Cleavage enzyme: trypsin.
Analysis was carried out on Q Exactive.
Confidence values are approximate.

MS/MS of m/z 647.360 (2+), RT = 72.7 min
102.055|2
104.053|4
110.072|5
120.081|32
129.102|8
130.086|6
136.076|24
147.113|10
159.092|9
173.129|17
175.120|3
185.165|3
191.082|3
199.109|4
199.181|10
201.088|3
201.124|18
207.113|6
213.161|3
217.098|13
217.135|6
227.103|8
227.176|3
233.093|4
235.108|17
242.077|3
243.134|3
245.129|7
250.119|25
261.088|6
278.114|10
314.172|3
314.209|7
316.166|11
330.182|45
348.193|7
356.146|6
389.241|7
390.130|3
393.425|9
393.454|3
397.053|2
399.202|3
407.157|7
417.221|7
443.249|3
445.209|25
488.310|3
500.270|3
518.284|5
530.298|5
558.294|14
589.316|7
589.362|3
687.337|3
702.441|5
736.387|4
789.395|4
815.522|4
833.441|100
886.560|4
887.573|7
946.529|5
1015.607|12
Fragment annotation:
| m/z | ion |
|---|---|
| 147.11 | y_1 |
| 389.24 | y_3 |
| 518.28 | y_4 |
| 589.32 | y_5 |
| 736.39 | y_6 |
| 833.44 | y_7 |
| 417.22 | y_7^2+ |
| 946.53 | y_8 |
| 235.11 | b_2 |
| 348.19 | b_3 |
| 129.10 | y_1-H2O |
| 130.09 | y_1-NH3 |
| 500.27 | y_4-H2O |
| 217.10 | b_2-H2O |
| 330.18 | b_3-H2O |
| 207.11 | a_2 |
| 173.13 | SL-CO internal |
| 199.18 | LI-CO internal |
| 201.09 | AE internal |
| 201.12 | SL internal |
| 217.14 | PF-CO internal |
| 227.18 | LI internal |
| 243.13 | EL internal |
| 245.13 | PF internal |
| 314.17 | AEL internal |
| 314.21 | SLI internal |
| 316.17 | PFA internal |
| 445.21 | PFAE internal |
| 558.29 | PFAEL internal |
| 687.34 | PFAELE internal |
| 102.06 | imm E |
| 120.08 | imm F |
Best match: FSLIPFAELEK
Chance of being right: 0.99
Lower-ranked matches: nothing close
Formula: C63H96N12O17
Monoisotopic mass: 1292.7016 Da
Bonds covered: 8 of 10
Measured neutral mass: 1292.705 Da
Residues whose order the peaks leave open: F1-S2, L9-E10
Probable co-eluting peptide: NYEALLTDILK, 2+, precursor 646.86. Ions: b_2 278.11, b_3 407.16, y_4 488.31, y_6 702.44, y_7 815.52, y_8 886.56, y_9 1015.61